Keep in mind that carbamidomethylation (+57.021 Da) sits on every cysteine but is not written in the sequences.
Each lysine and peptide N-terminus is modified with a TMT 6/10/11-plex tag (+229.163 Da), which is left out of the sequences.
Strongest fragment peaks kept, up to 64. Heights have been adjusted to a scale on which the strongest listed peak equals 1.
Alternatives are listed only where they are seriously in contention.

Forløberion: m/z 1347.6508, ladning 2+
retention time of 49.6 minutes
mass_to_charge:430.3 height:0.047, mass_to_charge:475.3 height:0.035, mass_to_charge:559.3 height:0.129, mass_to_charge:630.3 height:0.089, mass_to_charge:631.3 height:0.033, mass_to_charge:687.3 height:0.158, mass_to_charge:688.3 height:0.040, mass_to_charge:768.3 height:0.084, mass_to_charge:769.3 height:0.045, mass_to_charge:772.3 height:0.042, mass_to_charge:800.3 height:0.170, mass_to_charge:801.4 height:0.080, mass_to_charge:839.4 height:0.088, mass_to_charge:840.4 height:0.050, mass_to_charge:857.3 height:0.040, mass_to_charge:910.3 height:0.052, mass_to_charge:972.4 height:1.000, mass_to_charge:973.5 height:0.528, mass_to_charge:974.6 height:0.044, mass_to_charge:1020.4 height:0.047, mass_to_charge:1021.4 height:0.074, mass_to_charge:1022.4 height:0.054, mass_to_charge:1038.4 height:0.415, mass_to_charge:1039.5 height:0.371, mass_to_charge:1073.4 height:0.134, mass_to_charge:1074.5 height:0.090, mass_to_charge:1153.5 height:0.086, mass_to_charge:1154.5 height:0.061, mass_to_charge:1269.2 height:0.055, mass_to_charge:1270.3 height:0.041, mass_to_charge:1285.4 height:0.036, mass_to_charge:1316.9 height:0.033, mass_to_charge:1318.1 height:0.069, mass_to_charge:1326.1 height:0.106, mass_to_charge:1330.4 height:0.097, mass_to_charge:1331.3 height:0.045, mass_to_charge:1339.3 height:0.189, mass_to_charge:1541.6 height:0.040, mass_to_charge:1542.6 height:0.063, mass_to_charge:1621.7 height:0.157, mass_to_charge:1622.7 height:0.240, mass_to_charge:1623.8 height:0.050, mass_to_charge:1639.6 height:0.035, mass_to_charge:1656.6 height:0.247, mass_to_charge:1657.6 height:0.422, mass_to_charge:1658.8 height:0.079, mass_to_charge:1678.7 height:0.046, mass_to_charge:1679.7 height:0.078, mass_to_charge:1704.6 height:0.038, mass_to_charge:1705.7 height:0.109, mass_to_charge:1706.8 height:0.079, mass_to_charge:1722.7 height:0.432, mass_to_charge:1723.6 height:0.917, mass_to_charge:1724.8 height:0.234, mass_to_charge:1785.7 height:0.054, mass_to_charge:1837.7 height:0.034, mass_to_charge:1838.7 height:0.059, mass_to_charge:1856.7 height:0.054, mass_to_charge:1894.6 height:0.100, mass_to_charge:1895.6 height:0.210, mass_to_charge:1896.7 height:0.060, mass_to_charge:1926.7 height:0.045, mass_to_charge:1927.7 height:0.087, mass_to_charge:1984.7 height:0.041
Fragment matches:
| m/z | ion |
|---|---|
| 475.3 | y4 |
| 768.3 | y7 |
| 910.3 | y9 |
| 1038.4 | y10 |
| 1153.5 | y11 |
| 1621.7 | y15 |
| 1722.7 | y16 |
| 1894.6 | y18 |
| 430.3 | b2 |
| 559.3 | b3 |
| 630.3 | b4 |
| 687.3 | b5 |
| 800.3 | b6 |
| 857.3 | b7 |
| 972.4 | b8 |
| 1073.4 | b9 |
| 1541.6 | b13 |
| 1656.6 | b14 |
| 1926.7 | b17 |
| 1020.4 | y10-18 |
| 1021.4 | y10-17 |
| 1704.6 | y16-18 |
| 1705.7 | y16-17 |
| 1639.6 | b14-17 |
| 1838.7 | b16-17 |
| 772.3 | a6 |
| 839.4 | y8 or b7-18 |
| 1339.3 | precursor-17^2 |
| 631.3 | b4+i |
| 688.3 | b5+i |
| 769.3 | y7+i |
| 801.4 | b6+i |
| 973.5 | b8+i |
| 1022.4 | y10-17+i |
| 1074.5 | b9+i |
| 1154.5 | y11+i |
| 1706.8 | y16-17+i |
Best candidate: AEEAGIGDTPNQEDQAAGHVTQAR
ID confidence: 0.99
Calculated mass: 2693.2844 Da
Precursor mass error: +1.0 ppm
Residues whose order the peaks leave open: A1-E2, P10-E13, G18-V20, T21-R24

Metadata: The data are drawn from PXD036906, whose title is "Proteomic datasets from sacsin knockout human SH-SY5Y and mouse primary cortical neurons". This one is from Mus musculus. Protease for the digest: trypsin. Ions fragmented via CID. Fragments were measured at unit resolution, so match them within 0.5 m/z.